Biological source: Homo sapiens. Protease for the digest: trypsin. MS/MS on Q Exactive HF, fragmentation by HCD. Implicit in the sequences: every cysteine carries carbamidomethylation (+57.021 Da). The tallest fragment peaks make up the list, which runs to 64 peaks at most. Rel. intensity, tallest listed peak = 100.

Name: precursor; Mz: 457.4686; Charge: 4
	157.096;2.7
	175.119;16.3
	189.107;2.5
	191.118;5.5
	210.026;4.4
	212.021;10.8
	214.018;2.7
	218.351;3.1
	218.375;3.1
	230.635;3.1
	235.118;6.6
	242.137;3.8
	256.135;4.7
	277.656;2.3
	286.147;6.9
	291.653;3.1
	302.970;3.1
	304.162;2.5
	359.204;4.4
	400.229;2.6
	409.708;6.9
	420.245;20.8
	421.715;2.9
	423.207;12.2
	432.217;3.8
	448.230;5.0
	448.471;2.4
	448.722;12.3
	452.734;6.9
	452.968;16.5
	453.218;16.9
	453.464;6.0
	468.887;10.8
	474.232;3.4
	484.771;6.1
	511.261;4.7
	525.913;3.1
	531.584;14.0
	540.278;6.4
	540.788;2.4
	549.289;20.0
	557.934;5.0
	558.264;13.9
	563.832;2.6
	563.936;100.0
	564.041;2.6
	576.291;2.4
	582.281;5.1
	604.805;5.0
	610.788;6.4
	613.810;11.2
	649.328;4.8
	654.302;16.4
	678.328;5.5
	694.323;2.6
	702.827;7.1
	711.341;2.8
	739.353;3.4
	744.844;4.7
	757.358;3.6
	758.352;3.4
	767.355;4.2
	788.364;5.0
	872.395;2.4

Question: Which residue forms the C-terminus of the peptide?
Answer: That is arginine (R).

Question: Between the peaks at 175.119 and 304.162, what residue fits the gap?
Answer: They sit 129.043 apart, and that matches glutamate (E) (residue mass 129.043).

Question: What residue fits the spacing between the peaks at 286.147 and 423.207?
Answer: Observed 137.060, residue mass 137.059, matched to histidine (H).

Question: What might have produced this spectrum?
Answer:
  ERHPSWRSEETQER - 0.98

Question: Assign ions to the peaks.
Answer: 175.119 is y1, 286.147 is b2, 304.162 is y2, 423.207 is b3, 432.217 is y3, 452.968 is precursor-H2O 4+, 453.218 is precursor-NH3 4+, 468.887 is y11 3+, 610.788 is y9 2+, 654.302 is y10 2+, 694.323 is y11-NH3 2+, 702.827 is y11 2+

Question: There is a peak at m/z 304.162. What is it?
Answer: m/z 304.162 represents y2, namely the last 2 residues (ER), charge 1+.

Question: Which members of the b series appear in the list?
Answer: b2 and b3.